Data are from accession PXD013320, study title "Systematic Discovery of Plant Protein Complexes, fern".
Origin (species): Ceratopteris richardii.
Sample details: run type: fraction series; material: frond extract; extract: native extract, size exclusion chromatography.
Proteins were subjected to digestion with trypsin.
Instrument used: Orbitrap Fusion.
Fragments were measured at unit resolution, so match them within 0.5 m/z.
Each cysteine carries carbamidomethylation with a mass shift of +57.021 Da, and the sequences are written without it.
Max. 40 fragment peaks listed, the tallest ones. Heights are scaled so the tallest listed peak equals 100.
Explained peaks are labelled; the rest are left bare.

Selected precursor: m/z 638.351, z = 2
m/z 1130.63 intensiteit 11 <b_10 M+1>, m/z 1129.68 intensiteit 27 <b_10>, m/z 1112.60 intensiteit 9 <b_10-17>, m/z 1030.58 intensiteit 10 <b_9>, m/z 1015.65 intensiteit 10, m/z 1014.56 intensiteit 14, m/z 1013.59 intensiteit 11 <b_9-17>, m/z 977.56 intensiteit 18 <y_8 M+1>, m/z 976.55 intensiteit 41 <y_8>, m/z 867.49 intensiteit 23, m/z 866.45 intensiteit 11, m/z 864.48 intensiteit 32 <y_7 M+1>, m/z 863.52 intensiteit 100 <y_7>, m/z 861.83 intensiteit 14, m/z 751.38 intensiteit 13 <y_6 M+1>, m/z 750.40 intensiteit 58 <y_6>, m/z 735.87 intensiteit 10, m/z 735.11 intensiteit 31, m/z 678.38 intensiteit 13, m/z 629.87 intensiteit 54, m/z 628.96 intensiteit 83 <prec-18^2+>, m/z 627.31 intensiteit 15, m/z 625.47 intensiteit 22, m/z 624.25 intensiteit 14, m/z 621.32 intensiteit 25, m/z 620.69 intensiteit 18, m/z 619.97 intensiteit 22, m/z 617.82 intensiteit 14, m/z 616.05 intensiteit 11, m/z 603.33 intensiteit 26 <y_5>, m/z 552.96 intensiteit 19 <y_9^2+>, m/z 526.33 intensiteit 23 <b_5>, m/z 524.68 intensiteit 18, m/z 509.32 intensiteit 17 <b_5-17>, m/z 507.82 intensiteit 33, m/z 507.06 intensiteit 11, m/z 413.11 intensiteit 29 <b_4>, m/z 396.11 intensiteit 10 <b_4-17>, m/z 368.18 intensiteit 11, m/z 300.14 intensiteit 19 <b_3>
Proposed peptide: GNQILFDELVK 99%
Modifications: none; Chemical formula: C58H94N14O18; Theoretical neutral mass: 1274.6871 Da; Share of listed intensity explained: 59%; Cleavages seen: 7 of 10; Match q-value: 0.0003; Protein: SGNH hydrolase-type esterase domain-containing protein (KP509_34G059900, A0A8T2QMN3); Neutral mass: 1274.687 Da; Residues whose order the peaks leave open: G1-N2, D7-L9